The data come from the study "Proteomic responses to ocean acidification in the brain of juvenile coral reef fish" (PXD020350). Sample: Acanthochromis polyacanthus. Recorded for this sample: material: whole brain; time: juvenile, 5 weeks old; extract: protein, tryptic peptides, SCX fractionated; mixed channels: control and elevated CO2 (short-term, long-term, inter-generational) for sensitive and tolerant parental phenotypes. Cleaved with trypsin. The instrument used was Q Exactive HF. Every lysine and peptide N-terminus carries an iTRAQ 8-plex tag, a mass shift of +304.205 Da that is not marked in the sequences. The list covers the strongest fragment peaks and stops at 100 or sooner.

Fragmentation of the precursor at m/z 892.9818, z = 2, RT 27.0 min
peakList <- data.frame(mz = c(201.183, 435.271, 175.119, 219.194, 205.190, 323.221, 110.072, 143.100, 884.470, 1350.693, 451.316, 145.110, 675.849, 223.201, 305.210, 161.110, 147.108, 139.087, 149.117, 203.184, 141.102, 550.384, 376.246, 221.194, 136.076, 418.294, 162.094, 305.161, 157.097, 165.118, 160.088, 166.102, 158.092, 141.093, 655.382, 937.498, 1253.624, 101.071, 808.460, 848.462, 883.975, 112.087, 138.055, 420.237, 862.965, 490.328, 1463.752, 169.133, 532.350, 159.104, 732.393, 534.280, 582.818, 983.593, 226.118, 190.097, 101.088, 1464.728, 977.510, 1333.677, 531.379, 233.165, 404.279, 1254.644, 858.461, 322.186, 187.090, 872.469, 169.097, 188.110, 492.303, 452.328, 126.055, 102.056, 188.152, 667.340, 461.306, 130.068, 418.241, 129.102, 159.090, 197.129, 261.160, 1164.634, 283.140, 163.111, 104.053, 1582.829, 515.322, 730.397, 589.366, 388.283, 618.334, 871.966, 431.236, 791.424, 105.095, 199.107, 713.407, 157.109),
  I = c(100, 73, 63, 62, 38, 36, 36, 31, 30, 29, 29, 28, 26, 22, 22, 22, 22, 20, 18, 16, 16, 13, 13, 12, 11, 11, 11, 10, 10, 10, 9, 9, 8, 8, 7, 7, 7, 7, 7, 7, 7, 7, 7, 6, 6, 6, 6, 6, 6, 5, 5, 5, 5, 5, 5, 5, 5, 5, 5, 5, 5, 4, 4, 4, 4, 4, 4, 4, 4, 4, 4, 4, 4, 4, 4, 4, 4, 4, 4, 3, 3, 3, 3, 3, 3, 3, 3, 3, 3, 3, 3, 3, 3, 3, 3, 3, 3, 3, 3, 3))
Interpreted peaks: 175.119 = y1+, 322.186 = y2+, 435.271 = y3+, 848.462 = y7+, 977.510 = y8+, 1253.624 = y10+, 376.246 = b1+, 532.350 = b2+, 808.460 = b4+, 937.498 = b5+, 1164.634 = b7+, 582.818 = b7++, 618.334 = b8++, 1350.693 = b9+, 675.849 = b9++, 732.393 = b10++, 157.109 = y1-H2O+, 158.092 = y1-NH3+, 305.161 = y2-NH3+, 418.241 = y3-NH3+, 515.322 = b2-NH3+, 1333.677 = b9-NH3+, 667.340 = b9-NH3++, 883.975 = precursor-H2O++, 884.470 = precursor-NH3++, 102.056 = imm. E, 112.087 = imm. R-NH3, 305.210 = cleaved tag
Likeliest peptide: ARFEELNADLFR
Est. probability: 99%
Runners-up: -
Modified residues: only the fixed ones
Formula: C73[13C]7H125N22[15N]O23
Theoretical neutral mass: 1783.9524 Da
Precursor error: -1.9 ppm
Bond coverage: 9 of 11
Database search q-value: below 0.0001
Residues the ladder does not order: F3-E4, L6-N7